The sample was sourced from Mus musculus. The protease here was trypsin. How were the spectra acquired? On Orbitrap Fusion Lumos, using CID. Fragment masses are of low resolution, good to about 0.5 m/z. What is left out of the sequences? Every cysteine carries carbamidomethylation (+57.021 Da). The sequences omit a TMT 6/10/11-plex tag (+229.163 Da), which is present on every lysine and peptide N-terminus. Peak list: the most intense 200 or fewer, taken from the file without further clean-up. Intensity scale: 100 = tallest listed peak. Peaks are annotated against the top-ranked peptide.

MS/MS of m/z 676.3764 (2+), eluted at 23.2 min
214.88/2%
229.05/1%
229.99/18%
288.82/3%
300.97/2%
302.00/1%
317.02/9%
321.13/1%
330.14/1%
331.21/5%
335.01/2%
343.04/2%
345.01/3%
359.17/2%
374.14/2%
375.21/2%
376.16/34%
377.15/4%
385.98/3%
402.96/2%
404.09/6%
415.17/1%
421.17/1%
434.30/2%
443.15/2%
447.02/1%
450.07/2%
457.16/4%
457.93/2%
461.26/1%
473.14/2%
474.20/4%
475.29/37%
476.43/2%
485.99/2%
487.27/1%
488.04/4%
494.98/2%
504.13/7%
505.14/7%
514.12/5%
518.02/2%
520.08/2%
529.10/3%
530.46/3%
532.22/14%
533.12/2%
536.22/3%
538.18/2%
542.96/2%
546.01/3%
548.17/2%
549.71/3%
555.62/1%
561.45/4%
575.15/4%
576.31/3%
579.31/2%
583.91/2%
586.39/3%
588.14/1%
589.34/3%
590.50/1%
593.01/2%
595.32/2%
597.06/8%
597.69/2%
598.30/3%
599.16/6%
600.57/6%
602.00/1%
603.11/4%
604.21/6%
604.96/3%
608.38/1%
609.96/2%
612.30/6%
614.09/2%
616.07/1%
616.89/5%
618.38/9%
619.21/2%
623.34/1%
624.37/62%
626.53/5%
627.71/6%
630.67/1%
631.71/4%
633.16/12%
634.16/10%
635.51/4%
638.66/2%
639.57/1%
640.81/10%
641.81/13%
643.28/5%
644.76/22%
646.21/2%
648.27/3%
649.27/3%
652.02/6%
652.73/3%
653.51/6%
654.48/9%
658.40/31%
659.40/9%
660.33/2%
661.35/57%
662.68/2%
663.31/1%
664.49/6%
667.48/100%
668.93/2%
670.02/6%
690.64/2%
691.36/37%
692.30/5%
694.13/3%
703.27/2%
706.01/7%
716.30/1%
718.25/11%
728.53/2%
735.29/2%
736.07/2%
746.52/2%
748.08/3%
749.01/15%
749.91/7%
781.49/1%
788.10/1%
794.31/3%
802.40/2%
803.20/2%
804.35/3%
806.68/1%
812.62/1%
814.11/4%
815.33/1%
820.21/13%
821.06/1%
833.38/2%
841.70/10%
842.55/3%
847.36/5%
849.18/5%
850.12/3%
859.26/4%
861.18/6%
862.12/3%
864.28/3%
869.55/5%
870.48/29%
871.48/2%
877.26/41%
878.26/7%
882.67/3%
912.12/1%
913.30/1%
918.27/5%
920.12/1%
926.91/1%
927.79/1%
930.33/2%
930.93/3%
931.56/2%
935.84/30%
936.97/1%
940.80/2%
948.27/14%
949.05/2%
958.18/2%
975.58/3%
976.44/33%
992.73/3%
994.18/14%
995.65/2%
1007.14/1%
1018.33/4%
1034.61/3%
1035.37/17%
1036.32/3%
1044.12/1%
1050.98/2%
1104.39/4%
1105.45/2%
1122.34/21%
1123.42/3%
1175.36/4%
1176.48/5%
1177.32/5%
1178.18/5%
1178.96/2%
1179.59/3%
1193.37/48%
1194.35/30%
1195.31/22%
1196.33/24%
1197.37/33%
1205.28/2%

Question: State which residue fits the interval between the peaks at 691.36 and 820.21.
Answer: Observed difference: 128.85. Matching residue: glutamate (E). Residue mass: 129.04.

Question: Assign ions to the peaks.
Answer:
* 475.29 = y2 +VK
* 604.21 = y3 +E
* 691.36 = y4 +S
* 820.21 = y5 +E
* 948.27 = y6 +Q
* 1035.37 = y7 +S
* 317.02 = b1 +S
* 404.09 = b2 +S
* 532.22 = b3 +Q
* 661.35 = b4 +E
* 877.26 = b6 +SE
* 976.44 = b7 +V
* 514.12 = b3-H2O
* 643.28 = b4-H2O
* 504.13 = a3
* 633.16 = a4
* 376.16 = y1 or a2
* 667.48 = parent-H2O++
* 476.43 = y2 isotope
* 533.12 = b3 isotope
* 692.30 = y4 isotope
* 821.06 = y5 isotope
* 878.26 = b6 isotope
* 1036.32 = y7 isotope

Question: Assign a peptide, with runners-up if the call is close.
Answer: SSQESEVK - 0.99

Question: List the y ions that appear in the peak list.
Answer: y2, y3, y4, y5, y6 and y7.

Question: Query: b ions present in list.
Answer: b1, b2, b3, b4, b6 and b7.

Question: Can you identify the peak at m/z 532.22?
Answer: m/z 532.22 corresponds to b3, i.e. the first 3 residues (SSQ), charge 1+.